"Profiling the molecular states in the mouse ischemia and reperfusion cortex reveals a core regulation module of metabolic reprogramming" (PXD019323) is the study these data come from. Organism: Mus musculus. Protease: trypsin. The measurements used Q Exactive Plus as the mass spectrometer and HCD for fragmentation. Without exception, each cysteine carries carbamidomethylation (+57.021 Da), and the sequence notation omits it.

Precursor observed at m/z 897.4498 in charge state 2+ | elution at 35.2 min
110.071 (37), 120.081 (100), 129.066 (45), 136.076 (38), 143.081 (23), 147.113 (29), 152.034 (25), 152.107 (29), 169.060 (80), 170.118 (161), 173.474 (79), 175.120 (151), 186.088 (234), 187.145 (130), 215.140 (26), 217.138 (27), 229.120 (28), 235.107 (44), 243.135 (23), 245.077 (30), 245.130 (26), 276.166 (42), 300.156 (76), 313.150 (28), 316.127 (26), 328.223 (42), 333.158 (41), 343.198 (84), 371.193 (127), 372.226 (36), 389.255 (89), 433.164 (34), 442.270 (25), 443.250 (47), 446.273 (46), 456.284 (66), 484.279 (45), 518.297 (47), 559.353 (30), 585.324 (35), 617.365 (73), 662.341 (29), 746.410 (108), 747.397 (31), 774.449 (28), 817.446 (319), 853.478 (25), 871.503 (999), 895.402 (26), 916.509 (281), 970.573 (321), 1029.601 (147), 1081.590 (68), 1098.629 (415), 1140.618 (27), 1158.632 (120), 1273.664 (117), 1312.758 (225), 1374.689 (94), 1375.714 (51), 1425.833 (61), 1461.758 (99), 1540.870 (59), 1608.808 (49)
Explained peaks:
| m/z | ion |
|---|---|
| 175.120 | y1 |
| 389.255 | y2 |
| 518.297 | y3 |
| 617.365 | y4 |
| 746.410 | y5 |
| 817.446 | y6 |
| 916.509 | y7 |
| 1029.601 | y8 |
| 1158.632 | y9 |
| 1273.664 | y10 |
| 1461.758 | y12 |
| 1608.808 | y13 |
| 186.088 | b2 |
| 333.158 | b3 |
| 372.226 | y2-NH3 |
| 1140.618 | y9-H2O |
| 169.060 | b2-NH3 |
| 316.127 | b3-NH3 |
| 300.156 | VAE internal |
| 443.250 | VEK[hydroxyisobutyryl] internal |
| 120.081 | immonium F |
Peptide call: GQFSTDELVAEVEK[hydroxyisobutyryl]R
Estimated probability: 90%
Modifications: hydroxyisobutyrylation on K14; Precursor error: +0.4 ppm; Bond coverage: 12 of 14; Measured neutral mass: 1792.885 Da; Residues the ladder does not order: G1-Q2, S4-T5